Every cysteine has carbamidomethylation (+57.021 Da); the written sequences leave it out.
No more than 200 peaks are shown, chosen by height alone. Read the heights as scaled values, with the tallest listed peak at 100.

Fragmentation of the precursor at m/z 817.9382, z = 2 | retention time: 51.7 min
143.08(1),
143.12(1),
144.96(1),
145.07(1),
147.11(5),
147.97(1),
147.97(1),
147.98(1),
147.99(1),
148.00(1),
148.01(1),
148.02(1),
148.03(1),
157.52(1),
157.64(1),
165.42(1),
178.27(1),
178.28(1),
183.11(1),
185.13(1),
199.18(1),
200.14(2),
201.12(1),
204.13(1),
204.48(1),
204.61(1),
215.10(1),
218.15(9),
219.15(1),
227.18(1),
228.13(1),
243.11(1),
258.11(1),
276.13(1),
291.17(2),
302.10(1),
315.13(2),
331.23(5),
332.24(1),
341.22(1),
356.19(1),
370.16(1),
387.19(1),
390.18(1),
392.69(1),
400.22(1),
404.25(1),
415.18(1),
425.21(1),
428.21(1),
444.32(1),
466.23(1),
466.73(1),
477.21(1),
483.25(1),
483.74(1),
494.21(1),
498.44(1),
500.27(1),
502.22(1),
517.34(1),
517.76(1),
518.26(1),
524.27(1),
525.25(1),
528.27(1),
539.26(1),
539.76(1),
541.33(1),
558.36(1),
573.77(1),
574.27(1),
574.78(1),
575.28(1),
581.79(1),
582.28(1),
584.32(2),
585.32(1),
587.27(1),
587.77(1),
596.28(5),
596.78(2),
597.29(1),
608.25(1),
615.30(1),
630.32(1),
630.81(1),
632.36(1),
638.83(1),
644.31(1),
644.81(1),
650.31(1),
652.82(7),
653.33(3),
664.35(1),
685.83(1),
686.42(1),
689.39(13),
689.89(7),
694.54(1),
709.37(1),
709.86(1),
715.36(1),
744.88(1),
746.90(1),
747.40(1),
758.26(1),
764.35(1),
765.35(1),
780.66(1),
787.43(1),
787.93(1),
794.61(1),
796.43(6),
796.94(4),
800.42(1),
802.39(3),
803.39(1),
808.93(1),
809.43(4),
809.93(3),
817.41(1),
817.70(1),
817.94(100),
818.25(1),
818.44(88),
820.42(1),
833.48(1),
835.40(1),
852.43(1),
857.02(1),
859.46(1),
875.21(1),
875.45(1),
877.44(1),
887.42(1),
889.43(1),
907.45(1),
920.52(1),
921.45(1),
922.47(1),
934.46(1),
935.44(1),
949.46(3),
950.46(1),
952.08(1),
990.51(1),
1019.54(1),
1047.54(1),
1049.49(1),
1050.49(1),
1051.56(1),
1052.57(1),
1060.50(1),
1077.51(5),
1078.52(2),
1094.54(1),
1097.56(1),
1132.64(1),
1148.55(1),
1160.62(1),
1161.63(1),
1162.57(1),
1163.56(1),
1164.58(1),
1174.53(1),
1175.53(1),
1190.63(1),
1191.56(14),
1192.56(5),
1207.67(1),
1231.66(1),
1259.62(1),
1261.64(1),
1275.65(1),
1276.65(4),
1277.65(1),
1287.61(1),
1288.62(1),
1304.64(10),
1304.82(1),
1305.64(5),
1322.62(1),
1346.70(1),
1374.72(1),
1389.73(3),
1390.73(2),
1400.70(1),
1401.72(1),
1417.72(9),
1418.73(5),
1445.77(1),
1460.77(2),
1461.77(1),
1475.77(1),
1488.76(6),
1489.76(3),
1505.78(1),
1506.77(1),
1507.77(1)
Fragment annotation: 147.11 is y1 +K | 218.15 is y2 +A | 331.23 is y3 +L | 444.32 is y4 +L | 558.36 is y5 +N | 686.42 is y6 +Q | 920.52 is y8 +SF | 1051.56 is y9 +M | 1207.67 is y10 +R | 689.39 is y12++ +GI | 746.90 is y13++ +D | 143.08 is b1 +[Carbamyl]-V | 258.11 is b2 +D | 315.13 is b3 +G | 428.21 is b4 +I | 584.32 is b5 +R | 715.36 is b6 +M | 802.39 is b7 +S | 949.46 is b8 +F | 1077.51 is b9 +Q | 539.26 is b9++ | 1191.56 is b10 +N | 596.28 is b10++ | 1304.64 is b11 +L | 652.82 is b11++ | 1417.72 is b12 +L | 709.37 is b12++ | 1488.76 is b13 +A | 744.88 is b13++ | 200.14 is y2-H2O | 201.12 is y2-NH3 | 541.33 is y5-NH3 | 1190.63 is y10-NH3 | 1475.77 is y13-NH3 | 392.69 is b7-H2O++ | 466.23 is b8-H2O++ | 1174.53 is b10-NH3 | 587.27 is b10-H2O++ | 587.77 is b10-NH3++ | 1287.61 is b11-NH3 | 644.31 is b11-NH3++ | 1400.70 is b12-NH3 | 400.22 is a4 | 1163.56 is a10 | 1276.65 is a11 | 1389.73 is a12 | 1460.77 is a13 | 808.93 is p-H2O++ | 809.43 is p-NH3++ | 817.94 is p++ | 185.13 is internal LA | 199.18 is internal LL-CO | 227.18 is internal LL | 228.13 is internal NL | 243.11 is internal QN | 276.13 is internal FQ | 341.22 is internal NLL | 356.19 is internal QNL | 390.18 is internal FQN | 477.21 is internal SFQN | 494.21 is internal MSFQ | 219.15 is y2 isotope | 332.24 is y3 isotope | 466.73 is b8-H2O++ isotope | 539.76 is b9++ isotope | 585.32 is b5 isotope | 596.78 is b10++ isotope | 597.29 is b10++ 2nd isotope | 644.81 is b11-NH3++ isotope | 653.33 is b11++ isotope | 689.89 is y12++ isotope | 709.86 is b12++ isotope | 747.40 is y13++ isotope | 803.39 is b7 isotope | 809.93 is p-NH3++ isotope | 818.44 is p++ isotope | 950.46 is b8 isotope | 1052.57 is y9 isotope | 1078.52 is b9 isotope | 1175.53 is b10-NH3 isotope | 1192.56 is b10 isotope | 1277.65 is a11 isotope | 1288.62 is b11-NH3 isotope | 1305.64 is b11 isotope | 1390.73 is a12 isotope | 1401.72 is b12-NH3 isotope | 1418.73 is b12 isotope | 1461.77 is a13 isotope | 1489.76 is b13 isotope
Proposed peptide: [Carbamyl]-VDGIRMSFQNLLAK
Confidence: probable, 85%
Alternatives: none found
Mods: carbamylation on the N-terminus
Theoretical neutral mass: 1633.8610 Da
Bonds covered: 13 of 13
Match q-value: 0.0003
Protein: AP-3 complex subunit delta-1 (AP3D1, O14617)
Residues: 1074-1087
Taxon: Homo sapiens
Order taken from the database: none

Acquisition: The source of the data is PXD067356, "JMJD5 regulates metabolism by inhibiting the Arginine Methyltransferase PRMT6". Species listed for the study: Homo sapiens and Mus musculus. Experimental condition: genotype: JMJD5 wild type. Cleavage enzyme: trypsin. Precursors were fragmented using HCD; instrument: Orbitrap Fusion Lumos.